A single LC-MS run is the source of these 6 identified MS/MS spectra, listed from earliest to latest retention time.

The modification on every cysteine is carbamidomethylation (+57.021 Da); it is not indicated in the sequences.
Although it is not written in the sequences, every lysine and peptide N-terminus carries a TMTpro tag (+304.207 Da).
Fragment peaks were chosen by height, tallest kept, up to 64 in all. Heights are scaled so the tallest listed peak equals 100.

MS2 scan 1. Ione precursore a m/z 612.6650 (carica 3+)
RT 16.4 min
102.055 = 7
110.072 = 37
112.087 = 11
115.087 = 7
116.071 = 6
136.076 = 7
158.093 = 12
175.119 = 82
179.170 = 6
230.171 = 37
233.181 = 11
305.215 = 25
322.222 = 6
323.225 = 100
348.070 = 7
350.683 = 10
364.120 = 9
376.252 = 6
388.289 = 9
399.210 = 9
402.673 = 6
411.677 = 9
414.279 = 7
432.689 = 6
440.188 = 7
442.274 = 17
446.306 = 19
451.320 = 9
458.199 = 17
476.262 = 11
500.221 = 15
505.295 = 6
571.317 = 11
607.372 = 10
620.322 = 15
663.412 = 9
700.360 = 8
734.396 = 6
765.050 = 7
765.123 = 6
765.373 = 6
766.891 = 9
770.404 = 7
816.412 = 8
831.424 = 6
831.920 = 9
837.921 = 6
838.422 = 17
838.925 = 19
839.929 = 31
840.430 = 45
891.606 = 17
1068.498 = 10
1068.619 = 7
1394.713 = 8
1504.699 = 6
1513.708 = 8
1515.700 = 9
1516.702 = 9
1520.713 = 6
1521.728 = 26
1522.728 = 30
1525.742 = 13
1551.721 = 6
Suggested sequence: HEEEEAKAER
Est. probability: 90%
Formula: C65[13C]14H128N18[15N]4O27 | Calculated monoisotopic mass: 1834.9670 Da | Bonds covered: 4 of 9 | Organism: Homo sapiens | Measured neutral mass: 1834.973 Da
Fragment ions: 102.055 is imm(E), 110.072 is imm(H), 112.087 is imm(R-NH3), 158.093 is y1-NH3, 175.119 is y1, 305.215 is intact tag, 350.683 is b3²⁺, 414.279 is a1, 442.274 is b1, 571.317 is b2, 700.360 is b3, 1394.713 is y9

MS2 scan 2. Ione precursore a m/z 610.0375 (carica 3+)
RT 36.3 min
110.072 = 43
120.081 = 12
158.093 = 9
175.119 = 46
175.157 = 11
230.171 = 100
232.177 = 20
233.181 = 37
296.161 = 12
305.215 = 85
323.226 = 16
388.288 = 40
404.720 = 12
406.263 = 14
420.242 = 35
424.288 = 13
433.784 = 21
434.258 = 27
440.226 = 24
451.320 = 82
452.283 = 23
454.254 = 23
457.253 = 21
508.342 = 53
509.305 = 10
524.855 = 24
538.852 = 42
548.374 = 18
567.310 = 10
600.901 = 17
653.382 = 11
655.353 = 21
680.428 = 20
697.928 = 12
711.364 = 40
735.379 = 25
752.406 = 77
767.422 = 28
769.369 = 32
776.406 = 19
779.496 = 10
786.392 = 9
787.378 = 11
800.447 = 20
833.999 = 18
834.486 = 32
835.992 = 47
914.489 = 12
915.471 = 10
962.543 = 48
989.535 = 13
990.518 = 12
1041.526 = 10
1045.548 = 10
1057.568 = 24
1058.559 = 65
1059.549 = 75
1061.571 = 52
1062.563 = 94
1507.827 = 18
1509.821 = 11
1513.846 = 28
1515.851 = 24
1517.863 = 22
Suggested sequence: EKPLPPTPGQR
Est. probability: 99%
Formula: C70[13C]14H140N18[15N]4O22 | Calculated monoisotopic mass: 1827.0864 Da | Bonds covered: 6 of 10 | Organism: Homo sapiens | Measured neutral mass: 1827.091 Da
Fragment ions: 158.093 is y1-NH3, 175.119 is y1, 296.161 is int(PPT), 305.215 is intact tag, 406.263 is a1, 433.784 is b2²⁺, 434.258 is b1, 440.226 is y4-NH3, 457.253 is y4, 538.852 is b4²⁺, 655.353 is y6, 697.928 is y10²⁺, 735.379 is y7-NH3, 752.406 is y7, 962.543 is y9

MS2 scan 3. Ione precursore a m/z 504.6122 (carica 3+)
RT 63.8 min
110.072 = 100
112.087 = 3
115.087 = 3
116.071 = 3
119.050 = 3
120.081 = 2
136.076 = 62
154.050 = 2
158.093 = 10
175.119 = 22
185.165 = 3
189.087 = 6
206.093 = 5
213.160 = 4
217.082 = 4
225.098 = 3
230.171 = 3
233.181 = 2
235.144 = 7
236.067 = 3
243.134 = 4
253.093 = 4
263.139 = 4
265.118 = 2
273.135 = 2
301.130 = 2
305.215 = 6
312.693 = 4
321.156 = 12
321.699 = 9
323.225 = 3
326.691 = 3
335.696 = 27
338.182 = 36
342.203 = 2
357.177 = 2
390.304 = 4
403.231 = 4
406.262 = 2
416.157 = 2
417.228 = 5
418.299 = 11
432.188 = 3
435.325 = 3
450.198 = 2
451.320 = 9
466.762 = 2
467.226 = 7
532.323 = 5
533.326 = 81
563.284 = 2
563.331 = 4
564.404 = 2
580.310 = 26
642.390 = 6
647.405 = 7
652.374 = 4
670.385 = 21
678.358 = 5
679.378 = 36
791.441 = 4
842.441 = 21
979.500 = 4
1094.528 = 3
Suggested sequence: IDHYVLEYR
Est. probability: 99%
Formula: C64[13C]7H107N15[15N]2O19 | Calculated monoisotopic mass: 1510.8105 Da | Bonds covered: 8 of 8 | Organism: Homo sapiens | Measured neutral mass: 1510.815 Da
Fragment ions: 110.072 is imm(H), 112.087 is imm(R-NH3), 136.076 is imm(Y), 158.093 is y1-NH3, 175.119 is y1, 185.165 is int(VL-CO), 213.160 is int(VL), 225.098 is int(DH-CO), 235.144 is int(YV-CO), 243.134 is int(LE), 253.093 is int(DH), 263.139 is int(YV), 273.135 is int(HY-CO), 301.130 is int(HY), 305.215 is intact tag, 321.156 is y2-NH3, 326.691 is b3-H2O²⁺, 335.696 is b3²⁺, 338.182 is y2, 342.203 is int(VLE), 390.304 is a1, 416.157 is int(DHY), 417.228 is b4²⁺, 418.299 is b1, 450.198 is y3-NH3, 466.762 is b5²⁺, 467.226 is y3, 533.326 is b2, 563.284 is y4-NH3, 580.310 is y4, 642.390 is a3, 652.374 is b3-H2O, 670.385 is b3, 679.378 is y5, 842.441 is y6, 979.500 is y7, 1094.528 is y8

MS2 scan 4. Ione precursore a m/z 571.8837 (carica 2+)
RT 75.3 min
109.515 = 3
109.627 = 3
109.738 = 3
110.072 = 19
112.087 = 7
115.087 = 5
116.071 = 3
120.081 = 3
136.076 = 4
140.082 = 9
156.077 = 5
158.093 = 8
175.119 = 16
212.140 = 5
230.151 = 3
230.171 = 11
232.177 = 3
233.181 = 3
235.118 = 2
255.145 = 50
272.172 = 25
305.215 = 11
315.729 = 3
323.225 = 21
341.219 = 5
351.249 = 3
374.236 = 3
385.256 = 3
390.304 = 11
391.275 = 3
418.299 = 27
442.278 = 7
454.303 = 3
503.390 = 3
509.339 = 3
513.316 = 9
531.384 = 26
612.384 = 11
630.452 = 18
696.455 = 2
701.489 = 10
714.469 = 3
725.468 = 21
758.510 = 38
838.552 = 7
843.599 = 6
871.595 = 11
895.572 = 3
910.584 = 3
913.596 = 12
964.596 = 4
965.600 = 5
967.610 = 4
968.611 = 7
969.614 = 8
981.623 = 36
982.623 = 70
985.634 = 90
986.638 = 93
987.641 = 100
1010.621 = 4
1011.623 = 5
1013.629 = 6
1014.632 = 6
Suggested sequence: LIVAGLPR
Est. probability: 99%
Formula: C47[13C]7H96N12[15N]2O12 | Calculated monoisotopic mass: 1141.7508 Da | Bonds covered: 7 of 7 | Organism: Homo sapiens | Measured neutral mass: 1141.753 Da
Fragment ions: 112.087 is imm(R-NH3), 158.093 is y1-NH3, 175.119 is y1, 255.145 is y2-NH3, 272.172 is y2, 305.215 is intact tag, 341.219 is int(IVAG), 385.256 is y3, 390.304 is a1, 418.299 is b1, 442.278 is y4, 503.390 is a2, 513.316 is y5, 531.384 is b2, 612.384 is y6, 630.452 is b3, 701.489 is b4, 725.468 is y7, 758.510 is b5, 843.599 is a6, 871.595 is b6

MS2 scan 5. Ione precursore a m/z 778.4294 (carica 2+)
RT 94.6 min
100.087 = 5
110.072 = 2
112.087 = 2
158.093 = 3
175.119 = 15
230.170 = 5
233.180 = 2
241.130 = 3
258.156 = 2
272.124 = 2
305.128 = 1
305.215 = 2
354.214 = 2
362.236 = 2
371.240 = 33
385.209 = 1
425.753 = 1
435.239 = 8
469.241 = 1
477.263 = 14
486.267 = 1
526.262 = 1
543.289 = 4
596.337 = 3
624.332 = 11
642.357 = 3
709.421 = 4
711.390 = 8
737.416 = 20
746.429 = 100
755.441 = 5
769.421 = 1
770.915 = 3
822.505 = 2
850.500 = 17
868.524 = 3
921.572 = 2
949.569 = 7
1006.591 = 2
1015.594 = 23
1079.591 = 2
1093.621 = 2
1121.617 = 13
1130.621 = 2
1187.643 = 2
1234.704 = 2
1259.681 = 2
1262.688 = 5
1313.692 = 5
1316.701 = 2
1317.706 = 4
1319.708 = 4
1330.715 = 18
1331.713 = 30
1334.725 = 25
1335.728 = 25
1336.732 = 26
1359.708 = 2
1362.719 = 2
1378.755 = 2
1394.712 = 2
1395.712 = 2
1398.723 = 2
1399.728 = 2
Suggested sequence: GDFILVGDLM[+15.9949]R
Est. probability: 99%
Formula: C63[13C]7H115N15[15N]2O20S | Calculated monoisotopic mass: 1554.8401 Da | Bonds covered: 10 of 10 | Organism: Homo sapiens | Measured neutral mass: 1554.844 Da
Fragment ions: 112.087 is imm(R-NH3), 158.093 is y1-NH3, 175.119 is y1, 258.156 is y2-CH4SO, 272.124 is int(VGD), 305.128 is y2-NH3, 305.215 is intact tag, 362.236 is b1, 371.240 is y3-CH4SO, 385.209 is int(LVGD), 435.239 is y3, 477.263 is b2, 486.267 is y4-CH4SO, 543.289 is y5-CH4SO, 596.337 is a3, 624.332 is b3, 642.357 is y6-CH4SO, 709.421 is a4, 737.416 is b4, 746.429 is p-CH4SO²⁺, 755.441 is y7-CH4SO, 769.421 is p-H2O²⁺, 822.505 is a5, 850.500 is b5, 868.524 is y8-CH4SO, 921.572 is a6, 949.569 is b6, 1006.591 is b7, 1015.594 is y9-CH4SO, 1079.591 is y9, 1093.621 is a8, 1121.617 is b8, 1130.621 is y10-CH4SO, 1234.704 is b9

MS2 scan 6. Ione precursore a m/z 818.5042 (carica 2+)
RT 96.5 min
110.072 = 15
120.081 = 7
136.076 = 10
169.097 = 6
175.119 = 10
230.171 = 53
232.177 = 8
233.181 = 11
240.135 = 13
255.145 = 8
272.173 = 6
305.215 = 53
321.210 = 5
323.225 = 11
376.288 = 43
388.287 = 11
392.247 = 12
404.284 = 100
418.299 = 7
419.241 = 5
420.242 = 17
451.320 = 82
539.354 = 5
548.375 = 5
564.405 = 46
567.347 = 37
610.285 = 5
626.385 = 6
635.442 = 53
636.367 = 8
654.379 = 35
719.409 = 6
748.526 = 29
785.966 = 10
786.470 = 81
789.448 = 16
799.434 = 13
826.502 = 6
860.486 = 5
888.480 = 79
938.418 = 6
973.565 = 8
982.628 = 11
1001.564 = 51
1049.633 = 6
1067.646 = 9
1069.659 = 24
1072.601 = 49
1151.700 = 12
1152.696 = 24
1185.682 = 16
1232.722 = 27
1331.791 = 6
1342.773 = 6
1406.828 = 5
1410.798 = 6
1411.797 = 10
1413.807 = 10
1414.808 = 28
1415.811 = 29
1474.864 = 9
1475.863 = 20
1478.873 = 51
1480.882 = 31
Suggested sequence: VYSYALALK
Est. probability: 99%
Formula: C66[13C]14H128N12[15N]4O19 | Calculated monoisotopic mass: 1634.9893 Da | Bonds covered: 7 of 8 | Organism: Homo sapiens | Measured neutral mass: 1634.994 Da
Fragment ions: 136.076 is imm(Y), 305.215 is intact tag, 376.288 is a1, 404.284 is b1, 451.320 is y1, 539.354 is a2, 564.405 is y2, 567.347 is b2, 626.385 is a3, 635.442 is y3, 636.367 is b3-H2O, 654.379 is b3, 748.526 is y4, 799.434 is b4-H2O, 860.486 is a5, 888.480 is b5, 973.565 is a6, 982.628 is y6, 1001.564 is b6, 1069.659 is y7, 1072.601 is b7, 1185.682 is b8, 1232.722 is y8

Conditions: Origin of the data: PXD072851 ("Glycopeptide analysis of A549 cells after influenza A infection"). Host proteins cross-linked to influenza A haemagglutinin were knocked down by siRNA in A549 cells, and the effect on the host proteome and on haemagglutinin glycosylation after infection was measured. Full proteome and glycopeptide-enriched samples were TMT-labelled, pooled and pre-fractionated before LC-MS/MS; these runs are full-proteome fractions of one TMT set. Cells lysed in strong lysis buffer, trypsin digestion, TMT labelling, glycopeptide enrichment with phenylboronic acid beads (glyco proteome), off-line pre-fractionation, nano-LC-MS/MS on Orbitrap (Q Exactive Plus / Exploris 480). Proteolysis: trypsin. Fragmented by HCD.